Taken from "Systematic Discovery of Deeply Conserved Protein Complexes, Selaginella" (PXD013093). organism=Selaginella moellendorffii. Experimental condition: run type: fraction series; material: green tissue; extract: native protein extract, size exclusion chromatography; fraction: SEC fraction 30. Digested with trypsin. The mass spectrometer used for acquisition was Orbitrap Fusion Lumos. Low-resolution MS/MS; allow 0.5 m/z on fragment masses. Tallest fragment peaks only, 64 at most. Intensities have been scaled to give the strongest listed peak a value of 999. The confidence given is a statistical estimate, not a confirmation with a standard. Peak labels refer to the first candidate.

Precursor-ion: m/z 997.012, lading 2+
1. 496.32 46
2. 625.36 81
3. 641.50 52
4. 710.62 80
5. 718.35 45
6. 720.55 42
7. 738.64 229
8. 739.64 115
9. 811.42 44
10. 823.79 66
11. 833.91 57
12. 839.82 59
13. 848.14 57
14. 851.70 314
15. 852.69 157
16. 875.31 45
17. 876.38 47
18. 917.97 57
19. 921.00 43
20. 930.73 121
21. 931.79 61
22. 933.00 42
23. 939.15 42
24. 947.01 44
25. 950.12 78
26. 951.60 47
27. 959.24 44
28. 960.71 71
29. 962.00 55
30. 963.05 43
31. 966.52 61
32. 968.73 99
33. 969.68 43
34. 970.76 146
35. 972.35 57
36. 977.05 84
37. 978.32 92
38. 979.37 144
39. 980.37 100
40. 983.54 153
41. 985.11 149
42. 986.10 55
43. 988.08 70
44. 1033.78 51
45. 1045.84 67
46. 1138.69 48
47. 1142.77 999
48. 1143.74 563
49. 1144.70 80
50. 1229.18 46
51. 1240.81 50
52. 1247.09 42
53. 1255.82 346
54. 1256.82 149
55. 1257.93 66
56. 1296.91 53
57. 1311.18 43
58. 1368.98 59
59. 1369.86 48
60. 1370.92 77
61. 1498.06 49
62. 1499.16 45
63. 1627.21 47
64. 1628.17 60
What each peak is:
m/z 625.36: b6
m/z 641.50: y5-H2O
m/z 710.62: a7
m/z 720.55: b7-H2O
m/z 738.64: b7
m/z 739.64: b7 isotope
m/z 823.79: a8
m/z 851.70: b8
m/z 852.69: b8 isotope
m/z 930.73: y8 or b9-H2O
m/z 1142.77: y10
m/z 1143.74: y10 isotope
m/z 1255.82: y11
m/z 1256.82: y11 isotope
m/z 1368.98: y12
m/z 1369.86: y12 isotope
m/z 1498.06: y13
m/z 1499.16: y13 isotope
Proposed peptide: PIGVEEIIPDGTLSYFDK
Assignment confidence: 90%
Next best: -
Formula: C92H141N19O30
Calculated monoisotopic mass: 1992.0092 Da
Matched intensity: 54%
Bond coverage: 4 of 17